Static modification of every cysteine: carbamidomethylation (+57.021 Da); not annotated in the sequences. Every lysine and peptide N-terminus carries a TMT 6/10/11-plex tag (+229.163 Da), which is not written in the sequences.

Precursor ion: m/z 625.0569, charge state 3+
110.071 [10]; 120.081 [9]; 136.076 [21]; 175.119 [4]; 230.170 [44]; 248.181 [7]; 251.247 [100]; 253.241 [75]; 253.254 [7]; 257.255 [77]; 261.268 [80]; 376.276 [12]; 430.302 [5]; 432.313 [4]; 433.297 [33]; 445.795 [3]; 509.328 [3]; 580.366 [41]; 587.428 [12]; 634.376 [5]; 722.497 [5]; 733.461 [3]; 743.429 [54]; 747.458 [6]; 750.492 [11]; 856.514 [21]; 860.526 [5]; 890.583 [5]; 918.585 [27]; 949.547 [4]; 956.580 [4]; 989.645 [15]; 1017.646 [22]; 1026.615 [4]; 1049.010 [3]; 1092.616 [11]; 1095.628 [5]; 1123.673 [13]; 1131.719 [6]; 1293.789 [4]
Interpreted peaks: 743.429 [y4] | 230.170 [cleaved tag] | 580.366 [y3] | 433.297 [y2] | 918.585 [b4] | 1017.646 [b5] | 856.514 [y5] | 136.076 [imm(Y)] | 1123.673 [y8] | 376.276 [y1] | 587.428 [b1] | 750.492 [b2] | 120.081 [imm(F)] | 722.497 [a2] | 890.583 [a4] | 1293.789 [b7] | 1026.615 [y7] | 733.461 [b2-NH3] | 509.328 [b5++]
Ranked matches:
1. KYPAVIYFGK (99%)
Modified residues: only the fixed ones
Calculated monoisotopic mass: 1872.1482 Da
Precursor mass error: +0.4 ppm
Matched intensity: 44%
Bonds covered: 9 of 9
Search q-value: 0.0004
Observed mass: 1872.149 Da
Order not fixed by the main ion series: none

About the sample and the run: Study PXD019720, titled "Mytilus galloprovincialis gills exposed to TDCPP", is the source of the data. Source species: Mytilus galloprovincialis. Sample conditions: run type: fraction series; material: gills; mixed conditions: control, solvent control (acetone) and TDCPP 10 µg/L at 7 and 28 days; extract: high pH reversed-phase peptide fraction; fraction: fraction 8. The protein sample was treated with trypsin for digestion. Instrument = LTQ Orbitrap Elite.